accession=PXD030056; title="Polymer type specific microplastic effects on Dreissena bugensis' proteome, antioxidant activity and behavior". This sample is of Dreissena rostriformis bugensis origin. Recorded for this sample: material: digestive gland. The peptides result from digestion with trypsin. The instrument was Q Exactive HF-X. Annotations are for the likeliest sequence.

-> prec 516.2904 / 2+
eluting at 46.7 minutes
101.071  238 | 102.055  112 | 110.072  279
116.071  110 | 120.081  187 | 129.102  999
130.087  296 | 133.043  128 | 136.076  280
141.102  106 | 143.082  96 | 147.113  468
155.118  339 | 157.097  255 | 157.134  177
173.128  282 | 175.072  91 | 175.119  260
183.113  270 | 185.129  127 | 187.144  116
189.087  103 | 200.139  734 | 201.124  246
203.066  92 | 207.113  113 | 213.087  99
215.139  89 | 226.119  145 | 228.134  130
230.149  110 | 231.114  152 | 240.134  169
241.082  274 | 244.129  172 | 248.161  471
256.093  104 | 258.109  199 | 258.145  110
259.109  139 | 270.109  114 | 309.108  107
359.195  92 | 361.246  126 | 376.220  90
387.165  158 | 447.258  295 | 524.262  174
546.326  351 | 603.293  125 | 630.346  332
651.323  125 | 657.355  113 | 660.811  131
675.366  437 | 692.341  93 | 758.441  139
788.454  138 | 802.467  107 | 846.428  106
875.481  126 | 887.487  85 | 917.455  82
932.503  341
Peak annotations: 147.113 y1 +K | 248.161 y2 +T | 376.220 y3 +Q | 447.258 y4 +A | 546.326 y5 +V | 675.366 y6 +E | 788.454 y7 +L | 875.481 y8 +S | 932.503 y9 +G | 157.097 b2 +VG | 244.129 b3 +S | 130.087 y1-NH3 | 230.149 y2-H2O | 359.195 y3-NH3 | 657.355 y6-H2O | 226.119 b3-H2O | 129.102 a2 | 240.134 int GSL-H2O | 258.145 int GSL | 101.071 immonium Q | 102.055 immonium E
Candidate peptides:
1) VGSLEVAQTK [almost certain, 99%]
PTMs: none; Formula: C44H78N12O16; Monoisotopic mass: 1030.5659 Da; Source protein: Pyruvate dehydrogenase phosphatase regulatory subunit, mitochondrial (DPMN_179760, A0A9D4EHQ1); Residues: 151-160
Likely also present: NLDSAC[Carbamidomethyl]EKGPDITK [z=3] - 228.134 b2 | 361.246 y3 | 630.346 y6 | 758.441 y7 | 887.487 y8